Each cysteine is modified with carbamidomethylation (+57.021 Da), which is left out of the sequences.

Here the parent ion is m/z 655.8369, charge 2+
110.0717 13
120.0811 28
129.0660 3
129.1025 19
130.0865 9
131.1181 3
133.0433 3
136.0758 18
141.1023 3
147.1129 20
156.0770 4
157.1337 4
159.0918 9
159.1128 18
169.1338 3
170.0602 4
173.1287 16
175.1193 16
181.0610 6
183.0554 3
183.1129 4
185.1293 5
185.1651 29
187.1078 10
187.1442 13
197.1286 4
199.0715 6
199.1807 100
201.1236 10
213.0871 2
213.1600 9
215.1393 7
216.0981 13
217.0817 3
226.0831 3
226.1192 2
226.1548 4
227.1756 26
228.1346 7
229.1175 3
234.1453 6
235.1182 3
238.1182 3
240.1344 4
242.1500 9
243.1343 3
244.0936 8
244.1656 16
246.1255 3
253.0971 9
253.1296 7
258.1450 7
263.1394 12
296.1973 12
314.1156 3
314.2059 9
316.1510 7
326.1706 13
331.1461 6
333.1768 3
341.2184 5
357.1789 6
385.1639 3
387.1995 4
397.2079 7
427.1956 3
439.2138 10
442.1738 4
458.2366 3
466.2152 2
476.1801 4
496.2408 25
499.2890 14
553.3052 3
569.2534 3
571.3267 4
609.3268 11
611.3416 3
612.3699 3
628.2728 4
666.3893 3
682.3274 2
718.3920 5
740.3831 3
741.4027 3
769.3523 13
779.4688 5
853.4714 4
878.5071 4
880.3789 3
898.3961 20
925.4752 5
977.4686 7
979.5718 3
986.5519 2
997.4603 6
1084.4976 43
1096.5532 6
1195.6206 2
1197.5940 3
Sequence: LISVECLGYEK - almost certain
Intensity explained: 43% | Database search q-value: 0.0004
Assignments:
y1: 147.1129
y3: 439.2138
y4: 496.2408
y5: 609.3268
y6: 769.3523
y7: 898.3961
y8: 997.4603
y9: 1084.4976
y10: 1197.5940
b2: 227.1756
b3: 314.2059
y1-H2O: 129.1025
y1-NH3: 130.0865
y2-H2O: 258.1450
y7-H2O: 880.3789
b3-H2O: 296.1973
a2: 199.1807
internal-SVE: 316.1510
internal-CLG: 331.1461
internal-SVEC: 476.1801
imm. C(cam): 133.0433
imm. Y: 136.0758

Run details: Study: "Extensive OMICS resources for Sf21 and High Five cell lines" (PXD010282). Organisms in this study: Spodoptera frugiperda and Trichoplusia ni. Sample details: strain: Sf21; material: cells; extract: tryptic peptides, high pH reversed-phase prefractionated; method: MaxQuant Andromeda peak list, HCD FTMS. Digested with trypsin. The peak lists were processed by MaxQuant, which moves fragments of known charge to their 1+ m/z.